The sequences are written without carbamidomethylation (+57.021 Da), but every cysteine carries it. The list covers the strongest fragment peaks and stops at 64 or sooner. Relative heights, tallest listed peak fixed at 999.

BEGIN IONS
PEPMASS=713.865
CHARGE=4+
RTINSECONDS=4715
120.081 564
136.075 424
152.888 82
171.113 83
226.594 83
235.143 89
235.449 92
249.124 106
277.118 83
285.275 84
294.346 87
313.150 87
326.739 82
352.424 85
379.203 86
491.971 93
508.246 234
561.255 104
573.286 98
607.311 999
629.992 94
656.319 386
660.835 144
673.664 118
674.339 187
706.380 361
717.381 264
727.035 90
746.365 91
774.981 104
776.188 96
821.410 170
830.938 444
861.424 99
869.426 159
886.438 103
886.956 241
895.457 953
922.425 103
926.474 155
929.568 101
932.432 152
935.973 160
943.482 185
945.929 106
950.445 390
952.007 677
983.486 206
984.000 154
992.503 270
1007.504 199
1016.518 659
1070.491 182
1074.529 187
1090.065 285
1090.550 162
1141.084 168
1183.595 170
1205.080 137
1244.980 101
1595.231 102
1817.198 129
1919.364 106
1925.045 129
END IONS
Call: IGSSVETFEIENLLHLSNYVVEMTK (99%)
Modified residues: none
Chemical formula: C127H202N30O42S
Theoretical neutral mass: 2851.4314 Da
Backbone bonds with an ion: 16 of 24
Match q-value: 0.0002
Protein: Pre-mRNA-splicing factor cwf11 (cwf11, O94508)
Residues: 1254-1278
Protein's organism: Schizosaccharomyces pombe
Peak identities: 379.203: y3, 508.246: y4, 607.311: y5, 706.380: y6, 983.486: y8, 1183.595: y10, 660.835: y11 2+, 717.381: y12 2+, 830.938: y14 2+, 895.457: y15 2+, 952.007: y16 2+, 1016.518: y17 2+, 1090.065: y18 2+, 727.035: y18 3+, 171.113: b2, 573.286: b6, 674.339: b7, 821.410: b8, 950.445: b9, 992.503: b18 2+, 886.956: y15-NH3 2+, 943.482: y16-NH3 2+, 1007.504: y17-H2O 2+, 656.319: b7-H2O, 932.432: b9-H2O, 926.474: b17-H2O 2+, 984.000: b18-NH3 2+, 249.124: int TF, 277.118: int FE, 120.081: imm F, 136.075: imm Y

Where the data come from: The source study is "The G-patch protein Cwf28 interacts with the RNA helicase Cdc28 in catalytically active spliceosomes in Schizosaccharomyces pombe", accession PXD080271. The specimen is from Schizosaccharomyces pombe. Cleavage enzyme: trypsin. Instrument: LTQ Orbitrap Elite, HCD.